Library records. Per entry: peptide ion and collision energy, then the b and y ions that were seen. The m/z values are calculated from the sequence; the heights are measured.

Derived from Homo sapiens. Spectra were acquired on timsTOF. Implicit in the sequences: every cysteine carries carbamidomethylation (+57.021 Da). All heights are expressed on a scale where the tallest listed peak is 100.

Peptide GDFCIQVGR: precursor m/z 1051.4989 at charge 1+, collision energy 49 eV
331.209,61 (y3)
480.155,100 (b4)
593.239,57 (b5)
820.366,50 (b7)
879.451,59 (y7)

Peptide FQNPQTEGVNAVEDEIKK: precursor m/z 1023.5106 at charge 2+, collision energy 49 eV
390.177,81 (b3)
615.289,81 (b5)
632.361,61 (y5)
761.404,69 (y6)
845.379,32 (b7)
902.400,100 (b8)

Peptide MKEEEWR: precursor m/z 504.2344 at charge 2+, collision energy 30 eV
361.198,48 (y2)
389.185,16 (b3)
490.241,32 (y3)
518.228,41 (b4)
619.283,54 (y4)
748.326,100 (y5)
876.421,15 (y6)

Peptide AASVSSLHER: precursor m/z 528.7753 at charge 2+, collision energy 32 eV
230.114,42 (b3)
304.162,20 (y2)
441.220,23 (y3)
554.305,31 (y4)
616.330,15 (b7)
641.337,37 (y5)
728.369,100 (y6)
827.437,23 (y7)
914.469,31 (y8)

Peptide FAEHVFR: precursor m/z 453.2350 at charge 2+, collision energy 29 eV
175.119,32 (y1)
322.187,14 (y2)
348.155,31 (b3)
421.256,100 (y3)
485.214,23 (b4)
558.315,62 (y4)
584.283,30 (b5)
687.357,72 (y5)
758.394,88 (y6)